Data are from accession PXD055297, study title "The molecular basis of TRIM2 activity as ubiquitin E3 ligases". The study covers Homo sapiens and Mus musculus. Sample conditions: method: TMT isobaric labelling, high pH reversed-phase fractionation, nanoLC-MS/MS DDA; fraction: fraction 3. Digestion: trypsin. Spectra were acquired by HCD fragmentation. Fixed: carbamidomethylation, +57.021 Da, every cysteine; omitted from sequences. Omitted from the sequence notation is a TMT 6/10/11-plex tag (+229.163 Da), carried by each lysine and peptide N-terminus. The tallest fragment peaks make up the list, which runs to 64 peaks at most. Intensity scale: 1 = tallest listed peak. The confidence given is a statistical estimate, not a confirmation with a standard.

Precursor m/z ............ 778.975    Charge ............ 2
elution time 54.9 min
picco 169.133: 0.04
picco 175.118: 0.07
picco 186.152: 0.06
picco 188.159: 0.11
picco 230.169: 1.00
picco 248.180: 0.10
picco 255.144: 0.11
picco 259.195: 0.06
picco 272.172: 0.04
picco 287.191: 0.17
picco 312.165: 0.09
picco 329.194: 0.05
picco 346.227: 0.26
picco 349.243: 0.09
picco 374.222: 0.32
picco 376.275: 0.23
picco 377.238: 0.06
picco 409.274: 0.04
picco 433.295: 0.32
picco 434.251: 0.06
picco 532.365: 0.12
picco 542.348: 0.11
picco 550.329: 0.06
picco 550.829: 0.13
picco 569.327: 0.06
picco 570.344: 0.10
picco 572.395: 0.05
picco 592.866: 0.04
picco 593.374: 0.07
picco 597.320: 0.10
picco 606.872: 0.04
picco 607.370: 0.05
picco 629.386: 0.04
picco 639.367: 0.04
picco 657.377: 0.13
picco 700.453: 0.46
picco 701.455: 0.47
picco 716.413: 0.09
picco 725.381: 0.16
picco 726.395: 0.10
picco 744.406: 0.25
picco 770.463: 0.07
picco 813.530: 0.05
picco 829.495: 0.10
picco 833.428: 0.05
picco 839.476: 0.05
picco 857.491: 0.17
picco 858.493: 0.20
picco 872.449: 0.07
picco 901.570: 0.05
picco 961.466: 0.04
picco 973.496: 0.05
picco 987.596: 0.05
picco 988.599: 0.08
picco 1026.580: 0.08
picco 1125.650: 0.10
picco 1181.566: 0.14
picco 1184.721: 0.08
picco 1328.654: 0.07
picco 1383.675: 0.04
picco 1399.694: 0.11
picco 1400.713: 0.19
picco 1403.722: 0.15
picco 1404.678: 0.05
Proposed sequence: GSPVSSLPAVGK
Estimated confidence: 99%
Mods: only the fixed ones | Molecular formula: C64[13C]8H123N15[15N]2O20 | Observed mass: 1555.935 Da | Residues the ladder does not order: P3-V4, P8-A9
Identified fragments: 376.275 y1 | 433.295 y2 | 532.365 y3 | 700.453 y5 | 813.530 y6 | 987.596 y8 | 287.191 b1 | 374.222 b2 | 570.344 b4 | 657.377 b5 | 744.406 b6 | 857.491 b7 | 639.367 b5-H2O | 726.395 b6-H2O | 839.476 b7-H2O | 259.195 a1 | 346.227 a2 | 542.348 a4 | 716.413 a6 | 829.495 a7 | 770.463 p-NH3^2+ | 230.169 intact tag